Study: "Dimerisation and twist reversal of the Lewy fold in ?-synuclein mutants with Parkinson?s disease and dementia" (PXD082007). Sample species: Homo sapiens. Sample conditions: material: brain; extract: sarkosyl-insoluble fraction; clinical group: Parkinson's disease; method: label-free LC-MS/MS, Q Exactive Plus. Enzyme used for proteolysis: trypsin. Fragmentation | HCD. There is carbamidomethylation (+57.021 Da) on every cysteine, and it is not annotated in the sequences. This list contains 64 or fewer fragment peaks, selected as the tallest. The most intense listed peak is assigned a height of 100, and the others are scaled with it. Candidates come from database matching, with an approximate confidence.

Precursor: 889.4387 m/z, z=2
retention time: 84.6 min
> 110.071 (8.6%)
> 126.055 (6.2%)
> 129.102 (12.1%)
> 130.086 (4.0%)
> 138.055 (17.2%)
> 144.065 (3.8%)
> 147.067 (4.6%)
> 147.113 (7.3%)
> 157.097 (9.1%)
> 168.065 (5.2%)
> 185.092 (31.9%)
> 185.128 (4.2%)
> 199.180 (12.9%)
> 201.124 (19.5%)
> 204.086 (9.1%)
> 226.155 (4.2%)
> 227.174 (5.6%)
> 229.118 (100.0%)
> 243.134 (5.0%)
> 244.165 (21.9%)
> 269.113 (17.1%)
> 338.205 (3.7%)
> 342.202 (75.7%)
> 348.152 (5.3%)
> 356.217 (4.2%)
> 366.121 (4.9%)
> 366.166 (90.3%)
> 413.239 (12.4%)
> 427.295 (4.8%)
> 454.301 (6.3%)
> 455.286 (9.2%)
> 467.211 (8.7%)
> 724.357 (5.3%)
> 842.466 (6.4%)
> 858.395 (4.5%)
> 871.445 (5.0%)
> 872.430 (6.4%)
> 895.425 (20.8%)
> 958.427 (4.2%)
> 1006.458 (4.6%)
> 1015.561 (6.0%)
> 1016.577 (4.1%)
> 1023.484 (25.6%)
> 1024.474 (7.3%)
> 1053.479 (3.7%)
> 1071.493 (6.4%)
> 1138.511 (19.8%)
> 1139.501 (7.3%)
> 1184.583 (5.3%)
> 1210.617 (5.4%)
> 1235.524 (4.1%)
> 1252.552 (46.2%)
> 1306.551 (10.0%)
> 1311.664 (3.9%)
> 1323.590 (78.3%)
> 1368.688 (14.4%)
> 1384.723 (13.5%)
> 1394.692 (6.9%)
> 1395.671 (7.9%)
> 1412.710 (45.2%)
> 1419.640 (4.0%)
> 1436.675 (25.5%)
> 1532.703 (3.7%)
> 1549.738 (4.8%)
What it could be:
* VEIIANDQGNRTTPSY	50%
* VEILANDQGNRTTPSY	50%
The I/L forms fit the peaks equally well.
Measured neutral mass: 1776.863 Da
Matched peaks, assuming the first: 157.097 = int PS-CO; 185.092 = int PS; 185.128 = int IA; 199.180 = int II-CO; 201.124 = a2; 227.174 = int II; 229.118 = b2; 243.134 = int EI; 269.113 = y2; 338.205 = int EII-H2O; 342.202 = b3; 348.152 = y3-H2O; 356.217 = int EII; 366.166 = y3; 455.286 = b4; 467.211 = y4; 724.357 = y6; 895.425 = y8; 1006.458 = y9-NH3; 1023.484 = y9; 1138.511 = y10; 1210.617 = b11; 1235.524 = y11-NH3; 1252.552 = y11; 1311.664 = b12; 1323.590 = y12; 1384.723 = a13; 1394.692 = b13-H2O; 1412.710 = b13; 1419.640 = y13-NH3; 1436.675 = y13